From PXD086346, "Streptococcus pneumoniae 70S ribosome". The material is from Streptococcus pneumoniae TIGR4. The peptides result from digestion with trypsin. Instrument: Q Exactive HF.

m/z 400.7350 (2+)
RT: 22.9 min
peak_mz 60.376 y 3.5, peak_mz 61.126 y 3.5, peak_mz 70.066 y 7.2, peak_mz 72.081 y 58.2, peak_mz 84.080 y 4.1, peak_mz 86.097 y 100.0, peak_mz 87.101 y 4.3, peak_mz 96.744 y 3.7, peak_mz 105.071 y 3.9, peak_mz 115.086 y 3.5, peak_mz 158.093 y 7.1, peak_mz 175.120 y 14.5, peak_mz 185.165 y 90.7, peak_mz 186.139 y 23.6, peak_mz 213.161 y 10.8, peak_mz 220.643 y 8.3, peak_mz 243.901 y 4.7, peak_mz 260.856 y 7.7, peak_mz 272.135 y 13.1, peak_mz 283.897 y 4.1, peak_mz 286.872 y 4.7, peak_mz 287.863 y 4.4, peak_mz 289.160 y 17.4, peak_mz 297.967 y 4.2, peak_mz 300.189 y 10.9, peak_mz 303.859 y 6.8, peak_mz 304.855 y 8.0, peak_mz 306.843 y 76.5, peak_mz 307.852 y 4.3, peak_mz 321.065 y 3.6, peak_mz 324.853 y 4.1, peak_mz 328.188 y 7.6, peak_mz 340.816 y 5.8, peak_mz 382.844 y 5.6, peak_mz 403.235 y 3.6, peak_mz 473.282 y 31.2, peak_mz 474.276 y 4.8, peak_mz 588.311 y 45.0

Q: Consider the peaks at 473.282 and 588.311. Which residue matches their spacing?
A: Gap 115.029: aspartate (D), residue mass 115.027.

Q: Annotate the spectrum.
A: 72.08: imm V | 86.10: imm L/I | 87.10: imm L/I 13C | 158.09: y1-NH3 | 175.12: y1 | 185.17: a2 | 213.16: b2 | 272.14: y3-NH3 | 289.16: y3 | 300.19: a3 | 328.19: b3 | 473.28: y5 | 588.31: y6

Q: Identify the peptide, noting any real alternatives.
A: VIDALGGR
Match confidence: 0.90
Not ruled out: n/a

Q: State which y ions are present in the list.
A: y1, y3, y5 and y6.

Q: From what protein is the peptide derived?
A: PTS system sucrose-specific EIIBCA component (SP_1722, A0A0H2UR65), residues 10 to 17.